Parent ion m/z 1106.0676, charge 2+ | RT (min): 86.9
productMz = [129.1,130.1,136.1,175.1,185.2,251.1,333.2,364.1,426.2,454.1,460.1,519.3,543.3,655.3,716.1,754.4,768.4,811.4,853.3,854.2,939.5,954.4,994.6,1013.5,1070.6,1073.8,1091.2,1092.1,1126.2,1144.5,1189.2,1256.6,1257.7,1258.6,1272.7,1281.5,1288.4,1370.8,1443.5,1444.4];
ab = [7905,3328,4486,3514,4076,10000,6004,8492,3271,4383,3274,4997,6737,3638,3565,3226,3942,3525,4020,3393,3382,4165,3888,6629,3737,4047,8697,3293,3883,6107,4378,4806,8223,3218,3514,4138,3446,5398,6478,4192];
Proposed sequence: LHLYQIWIMPEEN[Deamidated]GITPR
Posterior probability: 0.95
Modified residues: deamidation on N13 | Precursor mass error: +0.6 ppm | Backbone bonds with an ion: 9 of 17 | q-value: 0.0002 | Order not shown by the fragments: L1-H2, Y4-Q5, P10-N13, G14-P17
Marked peaks: 251.1 b2 | 364.1 b3 | 1257.7 y11 | 543.3 y5 | 1013.5 y9 | 1443.5 y12 | 1144.5 y10 | 136.1 imm(Y) | 1444.4 y12 isotope | 954.4 b7 | 768.4 b6 | 655.3 b5 | 175.1 y1 | 1258.6 y11 isotope

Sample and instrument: Proteolysis was carried out with trypsin. The measurements used Orbitrap Fusion as the mass spectrometer and HCD for fragmentation. The fragment scans are low resolution (about ±0.5 m/z).